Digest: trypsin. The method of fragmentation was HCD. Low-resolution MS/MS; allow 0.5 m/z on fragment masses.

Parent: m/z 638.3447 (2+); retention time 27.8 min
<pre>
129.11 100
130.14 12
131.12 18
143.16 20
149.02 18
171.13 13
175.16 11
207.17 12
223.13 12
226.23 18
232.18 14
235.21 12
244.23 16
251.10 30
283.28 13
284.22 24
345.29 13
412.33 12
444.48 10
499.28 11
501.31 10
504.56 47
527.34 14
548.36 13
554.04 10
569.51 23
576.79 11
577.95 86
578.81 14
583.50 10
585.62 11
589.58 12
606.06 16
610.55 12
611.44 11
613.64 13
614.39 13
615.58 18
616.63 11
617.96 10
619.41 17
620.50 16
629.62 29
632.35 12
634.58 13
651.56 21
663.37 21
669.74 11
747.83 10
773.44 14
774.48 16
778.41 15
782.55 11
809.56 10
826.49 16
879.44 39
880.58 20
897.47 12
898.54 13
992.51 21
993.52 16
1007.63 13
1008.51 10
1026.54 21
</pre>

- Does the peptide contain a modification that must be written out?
  No, there is none to report.

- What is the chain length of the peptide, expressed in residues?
  The peptide has 12 residues.

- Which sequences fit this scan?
  GILLTDGSEKDK
Certainty: near certain

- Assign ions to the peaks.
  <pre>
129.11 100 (y(1)-H2O)
130.14 12 (?)
131.12 18 (?)
143.16 20 (a(2))
149.02 18 (?)
171.13 13 (b(2))
175.16 11 (?)
207.17 12 (?)
223.13 12 (?)
226.23 18 (?)
232.18 14 (?)
235.21 12 (?)
244.23 16 (?)
251.10 30 (?)
283.28 13 (?)
284.22 24 (b(3))
345.29 13 (?)
412.33 12 (?)
444.48 10 (?)
499.28 11 (?)
501.31 10 (y(4)-H2O)
504.56 47 (?)
527.34 14 (?)
548.36 13 (?)
554.04 10 (?)
569.51 23 (?)
576.79 11 (?)
577.95 86 (?)
578.81 14 (?)
583.50 10 (?)
585.62 11 (?)
589.58 12 (?)
606.06 16 (?)
610.55 12 (?)
611.44 11 (?)
613.64 13 (?)
614.39 13 (?)
615.58 18 (?)
616.63 11 (?)
617.96 10 (?)
619.41 17 (?)
620.50 16 (?)
629.62 29 (precursor-H2O^2+)
632.35 12 (?)
634.58 13 (?)
651.56 21 (?)
663.37 21 (y(6))
669.74 11 (?)
747.83 10 (?)
773.44 14 (?)
774.48 16 (?)
778.41 15 (y(7))
782.55 11 (?)
809.56 10 (?)
826.49 16 (?)
879.44 39 (y(8))
880.58 20 (y(8) isotope)
897.47 12 (?)
898.54 13 (?)
992.51 21 (y(9))
993.52 16 (y(9) isotope)
1007.63 13 (?)
1008.51 10 (?)
1026.54 21 (?)
</pre>